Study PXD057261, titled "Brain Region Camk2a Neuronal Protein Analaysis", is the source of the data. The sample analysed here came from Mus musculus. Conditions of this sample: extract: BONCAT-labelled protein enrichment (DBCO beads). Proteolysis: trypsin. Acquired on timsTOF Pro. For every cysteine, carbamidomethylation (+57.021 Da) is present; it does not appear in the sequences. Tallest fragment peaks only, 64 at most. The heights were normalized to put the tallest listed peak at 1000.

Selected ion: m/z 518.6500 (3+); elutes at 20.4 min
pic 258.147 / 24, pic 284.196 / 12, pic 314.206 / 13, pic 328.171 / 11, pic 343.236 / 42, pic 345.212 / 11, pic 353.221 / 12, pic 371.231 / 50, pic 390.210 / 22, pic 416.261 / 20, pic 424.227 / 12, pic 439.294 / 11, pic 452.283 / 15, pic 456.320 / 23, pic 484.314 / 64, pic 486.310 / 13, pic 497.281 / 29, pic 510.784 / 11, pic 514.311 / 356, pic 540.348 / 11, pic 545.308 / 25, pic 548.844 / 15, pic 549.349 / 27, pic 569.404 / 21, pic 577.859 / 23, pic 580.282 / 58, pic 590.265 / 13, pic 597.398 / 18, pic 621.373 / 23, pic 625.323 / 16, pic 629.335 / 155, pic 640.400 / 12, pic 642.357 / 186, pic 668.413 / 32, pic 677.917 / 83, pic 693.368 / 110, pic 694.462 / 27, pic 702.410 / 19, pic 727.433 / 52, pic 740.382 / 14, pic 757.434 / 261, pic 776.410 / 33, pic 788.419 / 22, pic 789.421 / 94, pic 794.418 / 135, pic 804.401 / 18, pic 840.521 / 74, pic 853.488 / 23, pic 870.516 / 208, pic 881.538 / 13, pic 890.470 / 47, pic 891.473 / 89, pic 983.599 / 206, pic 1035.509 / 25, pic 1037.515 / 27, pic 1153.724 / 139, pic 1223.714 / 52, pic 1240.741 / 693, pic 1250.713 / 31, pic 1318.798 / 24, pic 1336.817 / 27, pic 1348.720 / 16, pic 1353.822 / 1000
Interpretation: SLLSGLLIKDPNKR, probability 0.99
Molecular formula: C69H124N20O20; Precursor error: -1.2 ppm; Source protein: RAC-gamma serine/threonine-protein kinase (Akt3, Q9WUA6); Position in protein: 375-388; Precursor neutral mass: 1552.928 Da
Peak annotations: 514.311 is y4+ | 629.335 is y5+ | 757.434 is y6+ | 870.516 is y7+ | 983.599 is y8+ | 548.844 is y9++ | 1153.724 is y10+ | 1240.741 is y11+ | 1353.822 is y12+ | 314.206 is b3+ | 497.281 is y4-NH3+ | 853.488 is y7-NH3+ | 1223.714 is y11-NH3+ | 1336.817 is y12-NH3+ | 668.413 is y12-H2O++ | 258.147 is LSG internal | 284.196 is GLL internal | 371.231 is LLSG internal